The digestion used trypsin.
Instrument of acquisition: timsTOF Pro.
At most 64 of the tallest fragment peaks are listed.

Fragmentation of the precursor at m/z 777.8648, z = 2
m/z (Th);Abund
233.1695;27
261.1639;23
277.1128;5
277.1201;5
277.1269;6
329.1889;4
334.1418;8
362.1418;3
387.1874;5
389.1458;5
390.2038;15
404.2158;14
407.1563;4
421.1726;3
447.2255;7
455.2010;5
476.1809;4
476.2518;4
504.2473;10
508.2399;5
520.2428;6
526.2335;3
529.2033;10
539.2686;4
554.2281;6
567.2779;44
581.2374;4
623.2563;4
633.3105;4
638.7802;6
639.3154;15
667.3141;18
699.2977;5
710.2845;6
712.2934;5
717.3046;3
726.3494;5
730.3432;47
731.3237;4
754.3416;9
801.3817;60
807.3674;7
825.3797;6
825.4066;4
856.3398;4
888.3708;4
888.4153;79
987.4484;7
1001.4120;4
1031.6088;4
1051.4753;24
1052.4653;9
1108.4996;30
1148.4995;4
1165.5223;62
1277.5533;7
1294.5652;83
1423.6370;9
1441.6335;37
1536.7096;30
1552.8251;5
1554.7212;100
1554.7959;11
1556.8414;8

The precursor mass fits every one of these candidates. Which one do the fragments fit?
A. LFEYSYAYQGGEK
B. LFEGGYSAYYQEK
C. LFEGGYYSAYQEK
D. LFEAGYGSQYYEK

B

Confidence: 99%
Ions assigned: {"1554.7212": "precursor", "1294.5652": "y11", "888.4153": "y7", "1165.5223": "y10", "801.3817": "y6", "730.3432": "y5", "567.2779": "y4", "1441.6335": "y12", "1108.4996": "y9", "1051.4753": "y8", "261.1639": "b2", "667.3141": "b6", "639.3154": "a6", "390.2038": "b3", "404.2158": "y3", "504.2473": "b5", "754.3416": "b7", "334.1418": "internal-FEG", "447.2255": "b4", "807.3674": "b8-H2O", "638.7802": "y11-H2O(2+)", "825.3797": "b8", "726.3494": "a7", "387.1874": "y3-NH3", "277.1201": "internal-FE", "476.2518": "a5", "407.1563": "internal-EGGY", "1148.4995": "y10-NH3", "421.1726": "internal-YQE", "526.2335": "internal-AYYQ"}